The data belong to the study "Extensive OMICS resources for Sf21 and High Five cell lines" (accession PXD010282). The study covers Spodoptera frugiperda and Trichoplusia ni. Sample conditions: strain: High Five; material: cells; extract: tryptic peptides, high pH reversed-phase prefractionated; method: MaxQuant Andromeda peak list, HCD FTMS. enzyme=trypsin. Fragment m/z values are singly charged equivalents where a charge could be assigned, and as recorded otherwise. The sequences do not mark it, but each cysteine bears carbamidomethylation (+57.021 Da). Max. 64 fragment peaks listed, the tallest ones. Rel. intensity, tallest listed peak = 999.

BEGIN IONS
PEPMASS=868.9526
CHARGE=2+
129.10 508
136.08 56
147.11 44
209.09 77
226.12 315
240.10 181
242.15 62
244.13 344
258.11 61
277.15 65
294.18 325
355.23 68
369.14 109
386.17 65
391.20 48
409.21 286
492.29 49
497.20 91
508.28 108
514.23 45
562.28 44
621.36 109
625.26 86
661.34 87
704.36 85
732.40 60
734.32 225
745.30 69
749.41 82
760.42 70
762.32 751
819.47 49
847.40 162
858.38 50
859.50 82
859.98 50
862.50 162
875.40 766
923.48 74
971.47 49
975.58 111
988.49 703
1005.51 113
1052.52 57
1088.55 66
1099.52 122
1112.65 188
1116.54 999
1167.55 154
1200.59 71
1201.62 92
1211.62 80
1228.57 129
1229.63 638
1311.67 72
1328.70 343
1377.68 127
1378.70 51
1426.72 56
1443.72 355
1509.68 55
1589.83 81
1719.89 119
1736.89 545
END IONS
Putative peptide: [Gln->pyro-Glu]-QQEQQHILQLVDKF, high
PTMs: cyclisation to pyroglutamate on the N-terminus; Error: +0.8 ppm; Matched intensity: 76%; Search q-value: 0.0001; Residues the ladder does not order: Q1-Q2, K13-F14
Annotation: [(294.18, "y2"), (409.21, "y3"), (508.28, "y4"), (621.36, "y5"), (749.41, "y6"), (862.50, "y7"), (975.58, "y8"), (1112.65, "y9"), (240.10, "b2"), (369.14, "b3"), (497.20, "b4"), (625.26, "b5"), (762.32, "b6"), (875.40, "b7"), (988.49, "b8"), (1116.54, "b9"), (1229.63, "b10"), (1328.70, "b11"), (1443.72, "b12"), (277.15, "y2-NH3"), (391.20, "y3-H2O"), (732.40, "y6-NH3"), (858.38, "b7-NH3"), (1099.52, "b9-NH3"), (1211.62, "b10-H2O"), (1311.67, "b11-NH3"), (734.32, "a6"), (847.40, "a7"), (1088.55, "a9"), (1736.89, "precursor"), (242.15, "LQ internal"), (244.13, "DK internal"), (258.11, "QE internal"), (355.23, "ILQ internal"), (386.17, "QEQ internal"), (492.29, "QHIL internal"), (514.23, "QEQQ internal")]